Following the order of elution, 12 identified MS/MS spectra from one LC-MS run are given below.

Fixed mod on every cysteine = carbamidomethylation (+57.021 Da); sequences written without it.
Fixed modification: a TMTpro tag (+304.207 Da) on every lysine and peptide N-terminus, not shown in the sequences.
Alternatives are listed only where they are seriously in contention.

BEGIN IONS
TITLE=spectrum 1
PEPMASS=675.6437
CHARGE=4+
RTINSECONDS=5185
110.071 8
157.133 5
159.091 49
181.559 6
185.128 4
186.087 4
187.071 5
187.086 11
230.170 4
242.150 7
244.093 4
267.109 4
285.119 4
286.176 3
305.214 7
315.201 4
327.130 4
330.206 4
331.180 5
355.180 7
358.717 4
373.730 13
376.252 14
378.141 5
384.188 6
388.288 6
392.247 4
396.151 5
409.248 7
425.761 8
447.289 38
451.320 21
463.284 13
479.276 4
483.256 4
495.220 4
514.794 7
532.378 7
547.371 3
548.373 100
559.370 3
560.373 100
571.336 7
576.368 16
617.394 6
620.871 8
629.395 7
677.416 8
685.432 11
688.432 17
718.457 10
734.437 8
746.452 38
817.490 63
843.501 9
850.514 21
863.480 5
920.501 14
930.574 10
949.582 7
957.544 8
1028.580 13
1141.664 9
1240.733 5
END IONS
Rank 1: AALWALQGGTSVVIANGTHPK (0.99)
PTMs: only the fixed ones | Elemental formula: C110[13C]14H201N29[15N]4O33 | Monoisotopic mass: 2698.5416 Da | Protein's organism: Homo sapiens
Peak identities:
mz,ion
110.071,imm H
157.133,internal AL-CO
159.091,imm W
185.128,internal AL
186.087,internal QG
242.150,internal LQ
286.176,internal SVV
305.214,tag ion
376.252,b1
447.289,b2
451.320,y1
479.276,y6++
514.794,y7++
532.378,a3
548.373,y2
560.373,b3
571.336,y8++
620.871,y9++
685.432,y3
718.457,a4
746.452,b4
817.490,b5
843.501,y5
930.574,b6
957.544,y6
1028.580,y7
1141.664,y8
1240.733,y9

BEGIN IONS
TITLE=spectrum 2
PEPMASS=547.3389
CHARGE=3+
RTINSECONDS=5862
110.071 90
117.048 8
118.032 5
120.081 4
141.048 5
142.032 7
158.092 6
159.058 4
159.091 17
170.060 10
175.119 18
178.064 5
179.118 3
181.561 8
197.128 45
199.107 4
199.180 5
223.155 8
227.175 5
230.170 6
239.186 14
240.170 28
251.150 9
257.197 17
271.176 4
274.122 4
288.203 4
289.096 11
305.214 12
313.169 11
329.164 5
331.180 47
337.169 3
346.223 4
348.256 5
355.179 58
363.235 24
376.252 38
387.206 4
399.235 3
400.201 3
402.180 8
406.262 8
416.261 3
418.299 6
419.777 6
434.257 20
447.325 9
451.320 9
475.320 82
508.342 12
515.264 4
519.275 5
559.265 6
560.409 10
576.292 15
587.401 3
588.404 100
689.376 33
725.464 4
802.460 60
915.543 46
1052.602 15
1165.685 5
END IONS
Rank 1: AVIHLLLCQLR (0.99)
PTMs: only the fixed ones | Elemental formula: C68[13C]7H131N19[15N]2O17S | Monoisotopic mass: 1638.9928 Da | Protein's organism: Homo sapiens
Peak identities:
mz,ion
110.071,imm H
158.092,y1-NH3
175.119,y1
199.180,internal LL-CO
223.155,internal IH-CO
227.175,internal LL
251.150,internal IH
271.176,y2-NH3
274.122,internal LC
288.203,y2
289.096,internal CQ
305.214,tag ion
348.256,a1
363.235,b4++
376.252,b1
387.206,internal LLC
399.235,y3-NH3
402.180,internal LCQ
416.261,y3
419.777,b5++
447.325,a2
475.320,b2
515.264,internal LLCQ
559.265,y4-NH3
560.409,a3
576.292,y4
588.404,b3
689.376,y5
725.464,b4
802.460,y6
915.543,y7
1052.602,y8
1165.685,y9

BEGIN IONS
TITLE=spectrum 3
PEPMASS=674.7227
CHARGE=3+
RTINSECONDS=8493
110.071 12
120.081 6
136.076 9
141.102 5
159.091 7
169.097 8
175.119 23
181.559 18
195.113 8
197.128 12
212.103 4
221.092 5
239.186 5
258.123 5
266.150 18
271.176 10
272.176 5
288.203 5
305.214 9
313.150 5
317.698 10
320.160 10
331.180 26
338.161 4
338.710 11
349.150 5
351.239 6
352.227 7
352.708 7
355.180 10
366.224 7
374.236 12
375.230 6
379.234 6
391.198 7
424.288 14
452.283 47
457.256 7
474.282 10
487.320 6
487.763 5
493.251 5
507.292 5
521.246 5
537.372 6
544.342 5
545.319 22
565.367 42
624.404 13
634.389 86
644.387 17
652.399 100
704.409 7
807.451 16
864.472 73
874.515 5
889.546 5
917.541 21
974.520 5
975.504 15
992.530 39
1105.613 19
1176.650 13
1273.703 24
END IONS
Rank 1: FLSPPALQGYVAWLR (0.99)
PTMs: only the fixed ones | Elemental formula: C92[13C]7H149N21[15N]2O22 | Monoisotopic mass: 2021.1423 Da | Protein's organism: Homo sapiens
Peak identities:
mz,ion
120.081,imm F
136.076,imm Y
141.102,internal PA-CO
159.091,imm W
169.097,internal PA
175.119,y1
195.113,internal PP
221.092,internal GY
258.123,internal AW
266.150,internal PPA
271.176,y2-NH3
288.203,y2
305.214,tag ion
320.160,internal GYV
349.150,internal QGY
379.234,internal PPAL
391.198,internal GYVA
424.288,a1
452.283,b1
457.256,y3-NH3
474.282,y3
507.292,internal PPALQ
537.372,a2
545.319,y4
565.367,b2
624.404,a3
634.389,b3-H2O
644.387,y5
652.399,b3
807.451,y6
864.472,y7
889.546,a6
917.541,b6
975.504,y8-NH3
992.530,y8
1105.613,y9
1176.650,y10
1273.703,y11

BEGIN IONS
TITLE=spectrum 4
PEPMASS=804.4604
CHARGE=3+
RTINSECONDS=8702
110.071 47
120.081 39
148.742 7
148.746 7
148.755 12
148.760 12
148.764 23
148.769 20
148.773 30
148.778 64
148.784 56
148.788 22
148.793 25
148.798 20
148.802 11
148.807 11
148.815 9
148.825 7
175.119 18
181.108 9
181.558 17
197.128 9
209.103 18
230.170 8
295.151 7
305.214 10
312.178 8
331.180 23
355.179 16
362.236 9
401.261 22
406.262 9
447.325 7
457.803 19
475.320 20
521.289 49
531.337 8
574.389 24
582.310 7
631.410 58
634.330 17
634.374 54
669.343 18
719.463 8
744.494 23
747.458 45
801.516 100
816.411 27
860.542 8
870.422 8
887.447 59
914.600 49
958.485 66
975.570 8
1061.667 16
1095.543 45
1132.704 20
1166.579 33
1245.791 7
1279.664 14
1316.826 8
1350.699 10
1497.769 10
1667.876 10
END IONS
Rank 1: GLVGIGLFALAHAAFSAAQHR (0.99)
PTMs: only the fixed ones | Elemental formula: C105[13C]7H176N30[15N]2O27 | Monoisotopic mass: 2410.3558 Da | Protein's organism: Homo sapiens
Peak identities:
mz,ion
110.071,imm H
120.081,imm F
175.119,y1
181.108,internal AH-CO
209.103,internal AH
295.151,y2-NH3
305.214,tag ion
312.178,y2
362.236,b1
447.325,a2
475.320,b2
574.389,b3
582.310,y5
631.410,b4
669.343,y6
744.494,b5
801.516,b6
816.411,y7
870.422,y8-NH3
887.447,y8
914.600,b7
958.485,y9
1061.667,b8
1095.543,y10
1132.704,b9
1166.579,y11
1245.791,b10
1279.664,y12
1316.826,b11
1350.699,y13
1497.769,y14
1667.876,y16

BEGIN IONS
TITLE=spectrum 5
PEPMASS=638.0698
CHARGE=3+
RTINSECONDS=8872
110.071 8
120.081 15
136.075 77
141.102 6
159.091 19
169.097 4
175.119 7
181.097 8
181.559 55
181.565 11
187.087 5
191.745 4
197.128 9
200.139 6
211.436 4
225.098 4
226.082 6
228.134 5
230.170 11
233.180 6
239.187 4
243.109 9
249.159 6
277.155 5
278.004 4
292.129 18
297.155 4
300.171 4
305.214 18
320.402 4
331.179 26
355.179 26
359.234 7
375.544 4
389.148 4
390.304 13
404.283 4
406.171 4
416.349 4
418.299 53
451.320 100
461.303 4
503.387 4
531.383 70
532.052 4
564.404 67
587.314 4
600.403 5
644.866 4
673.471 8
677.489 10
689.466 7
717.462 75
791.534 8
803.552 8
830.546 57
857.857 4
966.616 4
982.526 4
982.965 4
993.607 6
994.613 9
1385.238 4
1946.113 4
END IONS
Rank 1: LIWLYQNLIK (0.99)
PTMs: only the fixed ones | Elemental formula: C81[13C]14H152N16[15N]4O20 | Monoisotopic mass: 1911.1843 Da | Protein's organism: Homo sapiens
Peak identities:
mz,ion
136.075,imm Y
159.091,imm W
200.139,internal NL-CO
228.134,internal NL
243.109,internal QN
249.159,internal LY-CO
277.155,internal LY
292.129,internal YQ
300.171,internal IW
305.214,tag ion
390.304,a1
406.171,internal YQN
418.299,b1
451.320,y1
503.387,a2
531.383,b2
564.404,y2
677.489,y3
689.466,a3
717.462,b3
791.534,y4
830.546,b4
993.607,b5

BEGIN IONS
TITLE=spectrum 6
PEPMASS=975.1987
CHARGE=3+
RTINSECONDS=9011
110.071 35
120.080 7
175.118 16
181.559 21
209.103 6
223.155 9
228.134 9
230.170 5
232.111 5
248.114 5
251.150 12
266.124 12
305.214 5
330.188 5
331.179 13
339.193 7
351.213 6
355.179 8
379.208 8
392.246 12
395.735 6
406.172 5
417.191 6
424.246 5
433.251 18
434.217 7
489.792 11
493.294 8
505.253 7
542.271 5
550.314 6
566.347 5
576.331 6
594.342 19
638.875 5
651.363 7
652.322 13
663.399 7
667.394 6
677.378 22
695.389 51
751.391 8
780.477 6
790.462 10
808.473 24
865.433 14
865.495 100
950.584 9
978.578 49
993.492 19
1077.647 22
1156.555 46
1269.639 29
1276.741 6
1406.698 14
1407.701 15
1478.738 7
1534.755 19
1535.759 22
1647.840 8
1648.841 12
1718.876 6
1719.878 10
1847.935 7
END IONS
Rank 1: STTTIGLVQALGAHLYQNVFACVR (0.99)
PTMs: only the fixed ones | Elemental formula: C124[13C]7H212N34[15N]2O37S | Monoisotopic mass: 2922.5710 Da | Protein's organism: Homo sapiens
Peak identities:
mz,ion
110.071,imm H
120.080,imm F
175.118,y1
209.103,internal AH
223.155,internal HL-CO
228.134,internal VQ
251.150,internal HL
266.124,internal GAH
305.214,tag ion
379.208,internal LGAH
392.246,b1
406.172,internal YQN
417.191,y3-NH3
434.217,y3
493.294,b2
505.253,y4
542.271,internal HLYQ
566.347,a3
576.331,b3-H2O
594.342,b3
652.322,y5
667.394,a4
677.378,b4-H2O
695.389,b4
751.391,y6
780.477,a5
790.462,b5-H2O
808.473,b5
865.433,y7
865.495,b6
950.584,a7
978.578,b7
993.492,y8
1077.647,b8
1156.555,y9
1269.639,y10
1276.741,b10
1406.698,y11
1407.701,y11 13C
1534.755,y13
1535.759,y13 13C
1647.840,y14
1648.841,y14 13C
1718.876,y15
1719.878,y15 13C

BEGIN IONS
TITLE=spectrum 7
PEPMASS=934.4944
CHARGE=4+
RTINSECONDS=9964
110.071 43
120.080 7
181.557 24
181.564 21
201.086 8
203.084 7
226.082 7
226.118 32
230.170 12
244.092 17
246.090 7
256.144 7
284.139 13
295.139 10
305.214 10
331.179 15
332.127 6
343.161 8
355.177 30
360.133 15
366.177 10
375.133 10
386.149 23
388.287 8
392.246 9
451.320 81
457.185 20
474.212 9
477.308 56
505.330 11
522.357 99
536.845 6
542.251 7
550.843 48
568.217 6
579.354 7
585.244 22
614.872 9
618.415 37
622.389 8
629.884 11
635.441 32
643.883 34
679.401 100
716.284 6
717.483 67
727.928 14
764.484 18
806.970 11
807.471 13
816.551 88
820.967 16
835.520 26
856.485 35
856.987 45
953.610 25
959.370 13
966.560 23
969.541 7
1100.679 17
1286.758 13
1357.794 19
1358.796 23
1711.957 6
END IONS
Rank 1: SLLVVHFWAPWAPQCAQMNEVMAELAK (0.99)
PTMs: only the fixed ones | Elemental formula: C159[13C]14H266N38[15N]4O43S3 | Monoisotopic mass: 3733.9432 Da | Protein's organism: Homo sapiens
Peak identities:
mz,ion
110.071,imm H
120.080,imm F
201.086,internal AE
203.084,internal MA
226.082,internal NE-H2O
226.118,internal PQ
244.092,internal NE
246.090,internal MN
256.144,internal PW-CO
284.139,internal PW
305.214,tag ion
332.127,internal MAE
343.161,internal NEV
355.177,internal WAP
360.133,internal QCA
375.133,internal MNE
386.149,internal PQC
392.246,b1
451.320,y1
457.185,internal APQC
477.308,b6++
505.330,b2
522.357,y2
542.251,internal HFWA
550.843,b7++
585.244,internal PQCAQ
618.415,b3
635.441,y3
643.883,b8++
679.401,b9++
716.284,internal PQCAQM
717.483,b4
727.928,b10++
764.484,y4
816.551,b5
820.967,b11++
835.520,y5
856.485,b12++
856.987,b12++ 13C
953.610,b6
966.560,y6
1100.679,b7
1286.758,b8
1357.794,b9
1358.796,b9 13C
1711.957,b12

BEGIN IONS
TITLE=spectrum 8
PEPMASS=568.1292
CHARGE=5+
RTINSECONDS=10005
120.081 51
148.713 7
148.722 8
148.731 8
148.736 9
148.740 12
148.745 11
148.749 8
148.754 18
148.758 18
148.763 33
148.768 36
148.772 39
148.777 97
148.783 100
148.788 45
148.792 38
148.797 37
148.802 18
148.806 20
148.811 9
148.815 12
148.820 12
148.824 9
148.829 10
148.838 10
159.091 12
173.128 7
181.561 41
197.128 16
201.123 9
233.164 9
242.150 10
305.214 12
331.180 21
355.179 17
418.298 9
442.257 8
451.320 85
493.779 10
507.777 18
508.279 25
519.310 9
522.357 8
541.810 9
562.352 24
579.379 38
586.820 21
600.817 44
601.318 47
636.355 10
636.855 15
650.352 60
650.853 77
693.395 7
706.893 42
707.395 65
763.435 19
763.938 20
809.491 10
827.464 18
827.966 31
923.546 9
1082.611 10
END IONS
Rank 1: GRDHLMWVLLQFISGSIQK (0.99)
PTMs: only the fixed ones | Elemental formula: C118[13C]14H212N30[15N]4O32S | Monoisotopic mass: 2835.6079 Da | Protein's organism: Homo sapiens
Peak identities:
mz,ion
120.081,imm F
159.091,imm W
305.214,tag ion
442.257,b5++
451.320,y1
507.777,b6++
562.352,y2-NH3
579.379,y2
600.817,b7++
601.318,b7++ 13C
650.352,b8++
650.853,b8++ 13C
706.893,b9++
707.395,b9++ 13C
763.435,b10++
763.938,b10++ 13C
827.464,b11++
827.966,b11++ 13C
923.546,y6

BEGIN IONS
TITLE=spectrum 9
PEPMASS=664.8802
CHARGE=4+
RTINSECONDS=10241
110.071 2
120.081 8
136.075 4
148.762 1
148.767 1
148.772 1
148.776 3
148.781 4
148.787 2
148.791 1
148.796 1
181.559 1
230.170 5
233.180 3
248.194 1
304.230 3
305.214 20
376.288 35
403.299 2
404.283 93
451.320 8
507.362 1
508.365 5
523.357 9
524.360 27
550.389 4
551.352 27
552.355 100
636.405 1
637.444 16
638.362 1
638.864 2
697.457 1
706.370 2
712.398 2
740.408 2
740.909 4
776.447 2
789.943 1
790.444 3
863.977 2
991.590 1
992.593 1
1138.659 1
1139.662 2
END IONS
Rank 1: LAFLNQFHFGVFYAFVK (0.90)
PTMs: only the fixed ones | Elemental formula: C121[13C]14H192N24[15N]4O27 | Monoisotopic mass: 2655.4863 Da | Protein's organism: Homo sapiens
Peak identities:
mz,ion
110.071,imm H
120.081,imm F
136.075,imm Y
305.214,tag ion
451.320,y1
550.389,y2
636.405,b3
638.362,b8++
638.864,b8++ 13C
697.457,y3
740.408,b10++
789.943,b11++
991.590,b6
992.593,b6 13C
1138.659,b7
1139.662,b7 13C

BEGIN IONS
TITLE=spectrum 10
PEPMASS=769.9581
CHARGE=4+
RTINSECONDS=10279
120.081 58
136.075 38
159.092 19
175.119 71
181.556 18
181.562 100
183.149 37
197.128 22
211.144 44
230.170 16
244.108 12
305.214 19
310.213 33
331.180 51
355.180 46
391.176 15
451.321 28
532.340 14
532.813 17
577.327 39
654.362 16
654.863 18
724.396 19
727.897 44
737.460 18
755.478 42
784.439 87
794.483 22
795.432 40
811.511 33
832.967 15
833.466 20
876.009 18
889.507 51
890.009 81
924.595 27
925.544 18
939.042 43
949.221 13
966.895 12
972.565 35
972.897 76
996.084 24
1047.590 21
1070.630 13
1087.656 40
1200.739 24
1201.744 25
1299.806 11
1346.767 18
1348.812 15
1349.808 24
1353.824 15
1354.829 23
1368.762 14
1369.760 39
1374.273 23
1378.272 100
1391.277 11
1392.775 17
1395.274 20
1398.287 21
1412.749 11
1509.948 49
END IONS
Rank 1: GSQFAIRWGFIPLVIYLGFKR (0.99)
PTMs: only the fixed ones | Elemental formula: C138[13C]14H232N32[15N]4O31 | Monoisotopic mass: 3075.8035 Da | Protein's organism: Homo sapiens
Peak identities:
mz,ion
120.081,imm F
136.075,imm Y
159.092,imm W
175.119,y1
183.149,internal IP-CO
211.144,internal IP
244.108,internal WG
305.214,tag ion
310.213,internal PLV
391.176,internal WGF
532.813,b7++
577.327,b3
654.362,b9++
654.863,b9++ 13C
724.396,b4
727.897,b10++
737.460,y3-NH3
755.478,y10++
784.439,b11++
794.483,y4-NH3
795.432,b5
811.511,y4
832.967,b12++
833.466,b12++ 13C
889.507,b13++
890.009,b13++ 13C
924.595,y5
939.042,b14++
1047.590,b7-NH3
1070.630,y6-NH3
1087.656,y6
1200.739,y7
1201.744,y7 13C
1299.806,y8
1509.948,y10

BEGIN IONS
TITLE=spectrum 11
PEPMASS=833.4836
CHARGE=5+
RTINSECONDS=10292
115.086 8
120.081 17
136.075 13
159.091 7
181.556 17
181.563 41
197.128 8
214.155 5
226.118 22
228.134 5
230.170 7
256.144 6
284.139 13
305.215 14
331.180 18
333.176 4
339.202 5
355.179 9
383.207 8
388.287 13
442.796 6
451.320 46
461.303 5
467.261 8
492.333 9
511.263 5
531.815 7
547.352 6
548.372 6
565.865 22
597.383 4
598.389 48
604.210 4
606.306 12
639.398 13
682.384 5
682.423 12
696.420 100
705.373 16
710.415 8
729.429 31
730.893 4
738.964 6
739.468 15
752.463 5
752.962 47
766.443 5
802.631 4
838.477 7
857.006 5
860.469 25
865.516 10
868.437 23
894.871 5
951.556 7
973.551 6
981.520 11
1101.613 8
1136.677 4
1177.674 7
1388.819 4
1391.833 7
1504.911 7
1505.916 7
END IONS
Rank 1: KFVFFNIPQIQYKNPWVQIMMFK (0.99)
PTMs: only the fixed ones | Elemental formula: C177[13C]28H312N36[15N]8O42S2 | Monoisotopic mass: 4162.3774 Da | Protein's organism: Homo sapiens
Peak identities:
mz,ion
120.081,imm F
136.075,imm Y
159.091,imm W
226.118,internal PQ
228.134,internal NI
256.144,internal PW-CO
284.139,internal PW
305.215,tag ion
339.202,internal IPQ
383.207,internal PWV
442.796,b2++
451.320,y1
467.261,internal PQIQ
492.333,b3++
511.263,internal PWVQ
547.352,internal KN
565.865,b4++
598.389,y2
639.398,b5++
696.420,b6++
710.415,internal YKN
729.429,y3
752.962,b7++
838.477,internal QYKN
857.006,b9-NH3++
860.469,y4
865.516,b9++
973.551,y5
1101.613,y6
1391.833,b6
1504.911,b7
1505.916,b7 13C

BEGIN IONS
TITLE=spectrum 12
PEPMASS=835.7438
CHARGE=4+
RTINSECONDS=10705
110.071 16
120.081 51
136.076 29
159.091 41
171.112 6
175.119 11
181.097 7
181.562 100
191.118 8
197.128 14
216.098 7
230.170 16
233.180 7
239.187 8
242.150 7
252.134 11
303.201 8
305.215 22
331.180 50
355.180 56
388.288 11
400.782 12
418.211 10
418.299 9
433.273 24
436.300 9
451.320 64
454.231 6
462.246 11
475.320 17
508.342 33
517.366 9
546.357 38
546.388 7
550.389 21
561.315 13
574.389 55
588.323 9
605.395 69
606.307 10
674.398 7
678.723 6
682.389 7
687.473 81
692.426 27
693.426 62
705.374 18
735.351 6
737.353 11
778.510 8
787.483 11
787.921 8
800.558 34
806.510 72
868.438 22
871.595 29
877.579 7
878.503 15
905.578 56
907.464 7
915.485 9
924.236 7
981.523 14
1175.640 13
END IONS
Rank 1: QLFLVPTATTWPGVAHVLLIWSPGK (0.90)
PTMs: only the fixed ones | Elemental formula: C149[13C]14H253N33[15N]4O37 | Monoisotopic mass: 3338.9404 Da | Protein's organism: Homo sapiens
Peak identities:
mz,ion
110.071,imm H
120.081,imm F
159.091,imm W
303.201,y3++
305.215,tag ion
433.273,b1
451.320,y1
462.246,internal PGVAH
508.342,y2
546.357,b2
561.315,internal PGVAHV
605.395,y3
692.426,y4
693.426,b3
778.510,a4
806.510,b4
877.579,a5
878.503,y5
905.578,b5

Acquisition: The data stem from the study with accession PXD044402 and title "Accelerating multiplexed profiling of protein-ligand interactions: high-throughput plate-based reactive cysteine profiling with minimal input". The sample material stems from Homo sapiens. Sample details: strain: HEK293T; material: cell lysate; extract: DBIA-labelled cysteine peptides, streptavidin enrichment. enzyme=trypsin. Acquisition: HCD on Orbitrap Eclipse.